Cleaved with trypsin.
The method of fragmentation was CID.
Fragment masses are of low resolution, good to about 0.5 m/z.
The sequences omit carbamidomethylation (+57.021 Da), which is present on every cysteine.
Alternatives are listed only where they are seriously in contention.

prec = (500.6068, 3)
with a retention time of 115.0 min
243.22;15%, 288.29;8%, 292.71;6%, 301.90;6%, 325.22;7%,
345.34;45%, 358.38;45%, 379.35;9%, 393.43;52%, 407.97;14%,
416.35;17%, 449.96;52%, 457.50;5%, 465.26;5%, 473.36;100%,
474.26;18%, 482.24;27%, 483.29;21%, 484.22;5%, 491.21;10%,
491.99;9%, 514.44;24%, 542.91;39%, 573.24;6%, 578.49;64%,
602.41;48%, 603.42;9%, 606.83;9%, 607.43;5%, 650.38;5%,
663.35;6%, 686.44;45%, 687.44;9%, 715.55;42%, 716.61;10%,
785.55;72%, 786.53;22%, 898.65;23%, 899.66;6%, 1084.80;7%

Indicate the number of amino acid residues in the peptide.
Length: 12 residues.

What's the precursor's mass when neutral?
Mass (neutral) 1498.799 Da, computed as (m/z − 1.00728) × 3.

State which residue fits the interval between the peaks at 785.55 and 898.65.
Gap: 113.10 | Match: leucine or isoleucine (L/I) | Residue mass: 113.08

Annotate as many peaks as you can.
473.36: b4, 785.55: y6, 449.96: y7++, 393.43: y6++, 602.41: b5, 358.38: b6++ or b3, 715.55: b6, 542.91: b9++, 514.44: y8++, 898.65: y7, 786.53: y6 M+1, 474.26: b4 M+1, 416.35: y3, 243.22: b2, 716.61: b6 M+1, 606.83: b10++, 603.42: b5 M+1, 288.29: y2, 1084.80: b9, 301.90: b5++, 899.66: y7 M+1, 663.35: b11++

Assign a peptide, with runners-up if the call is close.
#1 NKDDELRVNQLR (confidence 0.90)

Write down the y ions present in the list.
y2, y3, y6, y7 and y8.

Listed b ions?
b2, b4, b5, b6, b9, b10 and b11.